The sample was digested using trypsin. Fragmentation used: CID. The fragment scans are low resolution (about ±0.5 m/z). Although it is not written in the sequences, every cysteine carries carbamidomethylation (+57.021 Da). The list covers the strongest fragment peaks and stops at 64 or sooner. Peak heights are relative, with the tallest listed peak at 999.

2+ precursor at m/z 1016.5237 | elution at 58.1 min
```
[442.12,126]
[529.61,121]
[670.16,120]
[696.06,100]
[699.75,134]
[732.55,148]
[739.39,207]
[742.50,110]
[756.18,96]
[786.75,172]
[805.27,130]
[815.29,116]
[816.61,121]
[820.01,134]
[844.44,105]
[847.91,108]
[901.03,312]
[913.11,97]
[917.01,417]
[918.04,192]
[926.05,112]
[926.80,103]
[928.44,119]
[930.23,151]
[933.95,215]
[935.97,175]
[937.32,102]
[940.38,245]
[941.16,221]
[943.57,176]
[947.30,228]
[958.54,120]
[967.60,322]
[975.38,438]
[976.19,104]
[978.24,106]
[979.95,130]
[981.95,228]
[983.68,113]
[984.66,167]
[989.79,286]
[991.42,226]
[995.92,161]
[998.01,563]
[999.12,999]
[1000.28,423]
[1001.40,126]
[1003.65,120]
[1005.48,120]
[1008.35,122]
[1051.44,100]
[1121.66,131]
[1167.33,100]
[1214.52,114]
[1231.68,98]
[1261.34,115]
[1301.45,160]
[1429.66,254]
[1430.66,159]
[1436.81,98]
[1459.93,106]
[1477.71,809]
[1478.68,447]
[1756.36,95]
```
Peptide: SGSPLIPLSEYREPEVMK
Probability correct: 0.90
Modifications: none
Molecular formula: C90H146N22O29S
Calculated monoisotopic mass: 2031.0347 Da
Cleavages seen: 7 of 17
Observed mass: 2031.033 Da
Peak annotations:
m/z 442.12: b_5
m/z 732.55: y_6
m/z 739.39: y_12²⁺
m/z 901.03: y_15²⁺
m/z 943.57: b_17²⁺
m/z 1051.44: y_8
m/z 1429.66: b_13
m/z 1430.66: b_13 iso1
m/z 1477.71: y_12
m/z 1478.68: y_12 iso1